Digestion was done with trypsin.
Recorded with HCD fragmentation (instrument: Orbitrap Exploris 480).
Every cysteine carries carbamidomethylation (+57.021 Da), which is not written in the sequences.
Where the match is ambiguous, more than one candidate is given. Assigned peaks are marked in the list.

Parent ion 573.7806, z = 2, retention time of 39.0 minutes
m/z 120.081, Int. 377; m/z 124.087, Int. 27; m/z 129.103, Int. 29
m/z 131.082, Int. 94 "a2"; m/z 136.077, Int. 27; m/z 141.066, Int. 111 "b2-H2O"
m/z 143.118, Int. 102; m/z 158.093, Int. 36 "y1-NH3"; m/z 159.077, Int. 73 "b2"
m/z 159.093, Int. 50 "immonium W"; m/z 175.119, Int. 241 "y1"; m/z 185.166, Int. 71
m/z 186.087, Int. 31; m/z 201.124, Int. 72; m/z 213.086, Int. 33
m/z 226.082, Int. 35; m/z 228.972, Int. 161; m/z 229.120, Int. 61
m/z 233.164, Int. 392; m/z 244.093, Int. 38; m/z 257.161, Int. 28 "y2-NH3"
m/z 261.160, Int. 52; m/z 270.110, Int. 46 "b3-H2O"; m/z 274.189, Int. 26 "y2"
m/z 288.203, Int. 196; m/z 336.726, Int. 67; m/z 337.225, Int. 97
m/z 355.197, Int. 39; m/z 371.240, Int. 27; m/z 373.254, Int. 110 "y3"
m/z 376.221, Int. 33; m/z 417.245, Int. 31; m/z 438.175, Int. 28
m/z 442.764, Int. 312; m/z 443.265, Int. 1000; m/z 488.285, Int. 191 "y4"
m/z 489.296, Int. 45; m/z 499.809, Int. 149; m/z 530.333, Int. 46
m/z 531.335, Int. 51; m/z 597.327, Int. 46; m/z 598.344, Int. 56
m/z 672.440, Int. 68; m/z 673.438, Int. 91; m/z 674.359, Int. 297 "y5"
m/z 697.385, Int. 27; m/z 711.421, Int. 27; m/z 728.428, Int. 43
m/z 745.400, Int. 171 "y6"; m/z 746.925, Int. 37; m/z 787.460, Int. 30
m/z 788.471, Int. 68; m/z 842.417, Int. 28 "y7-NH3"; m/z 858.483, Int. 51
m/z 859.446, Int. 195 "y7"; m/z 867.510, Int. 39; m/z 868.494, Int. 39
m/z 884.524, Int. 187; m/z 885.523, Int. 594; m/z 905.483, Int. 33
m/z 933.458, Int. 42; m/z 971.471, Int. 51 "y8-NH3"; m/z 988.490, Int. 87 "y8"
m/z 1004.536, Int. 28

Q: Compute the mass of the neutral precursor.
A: 1145.547 Da, i.e. (m/z − 1.00728) × 2.

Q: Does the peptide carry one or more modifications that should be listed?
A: No, none.

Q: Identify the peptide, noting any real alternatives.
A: GTENAWDVVR, 0.99

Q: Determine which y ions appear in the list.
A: y1, y2, y3, y4, y5, y6, y7 and y8.

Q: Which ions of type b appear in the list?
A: b2.